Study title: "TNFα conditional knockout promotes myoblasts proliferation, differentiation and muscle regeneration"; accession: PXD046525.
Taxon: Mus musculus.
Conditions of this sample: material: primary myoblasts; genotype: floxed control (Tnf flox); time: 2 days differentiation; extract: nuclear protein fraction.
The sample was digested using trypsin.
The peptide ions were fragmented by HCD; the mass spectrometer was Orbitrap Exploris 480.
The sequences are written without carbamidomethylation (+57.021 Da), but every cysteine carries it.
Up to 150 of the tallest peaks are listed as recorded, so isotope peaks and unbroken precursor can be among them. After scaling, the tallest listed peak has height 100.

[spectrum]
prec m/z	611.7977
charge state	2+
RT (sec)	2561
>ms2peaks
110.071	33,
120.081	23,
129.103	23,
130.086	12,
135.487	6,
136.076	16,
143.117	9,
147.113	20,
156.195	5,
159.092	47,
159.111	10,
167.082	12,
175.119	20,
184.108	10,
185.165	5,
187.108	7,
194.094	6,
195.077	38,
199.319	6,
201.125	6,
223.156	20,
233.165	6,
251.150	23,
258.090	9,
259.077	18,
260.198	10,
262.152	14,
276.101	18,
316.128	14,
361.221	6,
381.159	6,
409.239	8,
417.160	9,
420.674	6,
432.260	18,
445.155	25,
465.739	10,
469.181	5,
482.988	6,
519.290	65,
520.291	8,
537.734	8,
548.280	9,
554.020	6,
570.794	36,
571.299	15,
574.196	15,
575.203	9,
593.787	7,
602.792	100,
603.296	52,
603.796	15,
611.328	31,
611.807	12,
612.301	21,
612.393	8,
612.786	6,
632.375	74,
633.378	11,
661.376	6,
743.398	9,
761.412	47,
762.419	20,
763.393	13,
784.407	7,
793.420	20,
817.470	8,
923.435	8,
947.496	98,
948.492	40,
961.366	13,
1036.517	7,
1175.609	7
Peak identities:
175.119,y1 +R
262.152,y2 +S
361.221,y3 +V
432.260,y4 +A
519.290,y5 +S
632.375,y6 +L
761.412,y7 +E
947.496,y8 +W
276.101,b2 +QM[+15.9949]
465.739,y8-NH3 2+
258.090,b2-H2O
259.077,b2-NH3
445.155,b3-NH3
574.196,b4-NH3
602.792,p-H2O 2+
187.108,internal VS
201.125,internal LS
316.128,internal WE
159.092,Imm-W
520.291,y5 13C
575.203,b4-NH3 13C
603.296,p-H2O 2+ 13C
603.796,p-H2O 2+ 13C2
633.378,y6 13C
762.419,y7 13C
948.492,y8 13C
Peptide: QM[+15.9949]WELSAVSR
Assignment confidence: 99%
Molecular formula: C52H83N15O17S
Calculated monoisotopic mass: 1221.5812 Da
Precursor mass error: -0.3 ppm
Share of listed intensity explained: 56%
Bonds covered: 8 of 9
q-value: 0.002
Peptide ends: one end was not made by the enzyme
Order not shown by the fragments: Q1-M2